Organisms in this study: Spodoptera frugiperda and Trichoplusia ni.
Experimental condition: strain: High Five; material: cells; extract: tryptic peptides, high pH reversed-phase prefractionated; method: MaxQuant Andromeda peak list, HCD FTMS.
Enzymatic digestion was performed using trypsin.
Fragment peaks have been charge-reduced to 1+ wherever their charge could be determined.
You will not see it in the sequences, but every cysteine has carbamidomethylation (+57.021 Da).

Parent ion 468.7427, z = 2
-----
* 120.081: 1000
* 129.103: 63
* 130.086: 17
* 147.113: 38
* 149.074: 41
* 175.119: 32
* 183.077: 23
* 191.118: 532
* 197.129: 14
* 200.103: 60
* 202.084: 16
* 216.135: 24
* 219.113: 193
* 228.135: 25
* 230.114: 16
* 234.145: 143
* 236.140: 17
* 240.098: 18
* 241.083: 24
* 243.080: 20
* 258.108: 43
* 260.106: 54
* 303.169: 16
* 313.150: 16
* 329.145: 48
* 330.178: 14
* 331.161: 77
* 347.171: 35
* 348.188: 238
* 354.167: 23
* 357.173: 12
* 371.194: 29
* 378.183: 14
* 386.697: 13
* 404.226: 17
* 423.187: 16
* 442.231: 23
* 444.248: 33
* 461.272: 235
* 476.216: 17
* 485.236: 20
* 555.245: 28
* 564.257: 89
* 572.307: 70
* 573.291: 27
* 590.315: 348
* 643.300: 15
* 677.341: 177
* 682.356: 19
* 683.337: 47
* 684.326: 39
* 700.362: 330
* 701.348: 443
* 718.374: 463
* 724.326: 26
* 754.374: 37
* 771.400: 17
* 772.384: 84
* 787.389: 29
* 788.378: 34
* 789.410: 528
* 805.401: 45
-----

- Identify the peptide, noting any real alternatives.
  FAQELNSK (prob. 99%)

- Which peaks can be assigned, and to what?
  y1 = 147.113, y2 = 234.145, y3 = 348.188, y4 = 461.272, y5 = 590.315, y6 = 718.374, y7 = 789.410, b2 = 219.113, b3 = 347.171, b4 = 476.216, y1-H2O = 129.103, y1-NH3 = 130.086, y2-H2O = 216.135, y3-H2O = 330.178, y3-NH3 = 331.161, y4-NH3 = 444.248, y5-H2O = 572.307, y5-NH3 = 573.291, y6-H2O = 700.362, y6-NH3 = 701.348, y7-H2O = 771.400, y7-NH3 = 772.384, y7-NH3 2+ = 386.697, a2 = 191.118, internal AQ = 200.103, internal NS = 202.084, internal LN = 228.135, internal QE-CO = 230.114, internal QE-H2O = 240.098, internal QE = 258.108, internal AQE = 329.145, internal QEL = 371.194, internal AQEL = 442.231, internal QELN = 485.236, F immonium = 120.081

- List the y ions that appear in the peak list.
  y1, y2, y3, y4, y5, y6 and y7.

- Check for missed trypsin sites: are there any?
  Zero.